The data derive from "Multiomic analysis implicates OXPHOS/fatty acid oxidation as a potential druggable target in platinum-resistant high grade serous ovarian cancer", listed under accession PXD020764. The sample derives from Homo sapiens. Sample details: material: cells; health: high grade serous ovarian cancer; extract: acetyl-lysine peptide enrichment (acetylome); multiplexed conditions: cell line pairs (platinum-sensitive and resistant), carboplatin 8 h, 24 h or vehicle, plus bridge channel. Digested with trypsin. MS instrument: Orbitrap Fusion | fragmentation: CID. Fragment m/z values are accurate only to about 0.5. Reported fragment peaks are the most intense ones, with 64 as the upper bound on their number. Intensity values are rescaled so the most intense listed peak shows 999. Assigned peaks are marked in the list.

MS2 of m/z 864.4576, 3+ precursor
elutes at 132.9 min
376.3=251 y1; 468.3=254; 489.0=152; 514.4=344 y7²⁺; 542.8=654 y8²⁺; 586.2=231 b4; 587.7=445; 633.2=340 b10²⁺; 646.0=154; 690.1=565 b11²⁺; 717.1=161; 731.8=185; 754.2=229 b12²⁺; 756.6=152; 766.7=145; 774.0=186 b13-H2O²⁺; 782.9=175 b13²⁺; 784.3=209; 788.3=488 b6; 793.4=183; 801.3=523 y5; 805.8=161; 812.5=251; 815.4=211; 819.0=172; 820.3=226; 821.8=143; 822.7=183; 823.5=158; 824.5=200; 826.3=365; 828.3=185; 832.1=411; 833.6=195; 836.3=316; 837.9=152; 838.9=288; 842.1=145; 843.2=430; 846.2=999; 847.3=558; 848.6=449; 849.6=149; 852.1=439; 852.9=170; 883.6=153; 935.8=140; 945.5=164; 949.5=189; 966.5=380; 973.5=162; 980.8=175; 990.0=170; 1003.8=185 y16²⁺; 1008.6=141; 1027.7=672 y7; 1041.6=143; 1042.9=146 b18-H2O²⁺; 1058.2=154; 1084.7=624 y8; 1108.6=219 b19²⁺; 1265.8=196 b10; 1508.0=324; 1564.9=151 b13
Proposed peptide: [TMT6plex]-DAAVMAFGC[Carbamidomethyl]ILEGPEPSQLK[TMT6plex] (prob. 99%)
Modified residues: a TMT 6/10/11-plex tag on the N-terminus, carbamidomethylation on C9 and a TMT 6/10/11-plex tag on K20
Formula: C109[13C]8H189N25[15N]2O34S2
Calculated monoisotopic mass: 2590.3541 Da
Intensity explained: 35%
Cleavages seen: 8 of 19
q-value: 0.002
Protein's organism: Homo sapiens
Order taken from the database: D1-V4, M5-A6, F7-I10, P14-E15, P16-L19